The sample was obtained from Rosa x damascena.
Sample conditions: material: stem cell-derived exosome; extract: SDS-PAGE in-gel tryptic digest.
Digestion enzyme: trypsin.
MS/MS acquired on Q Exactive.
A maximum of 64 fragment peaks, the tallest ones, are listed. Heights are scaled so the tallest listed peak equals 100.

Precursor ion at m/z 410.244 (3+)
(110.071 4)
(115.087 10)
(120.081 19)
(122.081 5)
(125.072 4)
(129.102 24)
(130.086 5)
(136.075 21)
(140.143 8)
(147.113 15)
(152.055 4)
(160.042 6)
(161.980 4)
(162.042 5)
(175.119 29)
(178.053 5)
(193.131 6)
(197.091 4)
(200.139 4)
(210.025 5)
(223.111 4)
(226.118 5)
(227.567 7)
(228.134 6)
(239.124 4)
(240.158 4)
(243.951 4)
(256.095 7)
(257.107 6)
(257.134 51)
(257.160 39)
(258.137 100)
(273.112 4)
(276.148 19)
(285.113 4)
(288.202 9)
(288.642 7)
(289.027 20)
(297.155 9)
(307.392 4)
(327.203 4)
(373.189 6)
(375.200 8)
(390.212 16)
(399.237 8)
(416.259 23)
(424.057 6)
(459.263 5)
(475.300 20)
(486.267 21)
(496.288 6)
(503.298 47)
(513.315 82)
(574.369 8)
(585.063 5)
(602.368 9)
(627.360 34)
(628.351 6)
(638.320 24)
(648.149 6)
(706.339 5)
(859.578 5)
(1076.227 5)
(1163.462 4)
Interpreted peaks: 513.315 y4; 503.298 b4; 257.160 y4(2+); 627.360 y5; 175.119 y1; 416.259 y3; 486.267 b4-NH3; 475.300 a4; 120.081 imm(F); 390.212 b3; 288.202 y2; 602.368 b5; 375.200 internal-FNL; 574.369 a5; 399.237 y3-NH3; 496.288 y4-NH3; 373.189 b3-NH3; 228.134 internal-NL; 226.118 internal-PQ; 327.203 internal-NLV; 200.139 internal-NL-CO
Ranked matches:
1. KFNLVNPQIR, probability 99%
Modifications: none | Molecular formula: C56H93N17O14 | Share of listed intensity explained: 47% | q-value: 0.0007 | Neutral mass: 1227.710 Da | Residues the ladder does not order: K1-N3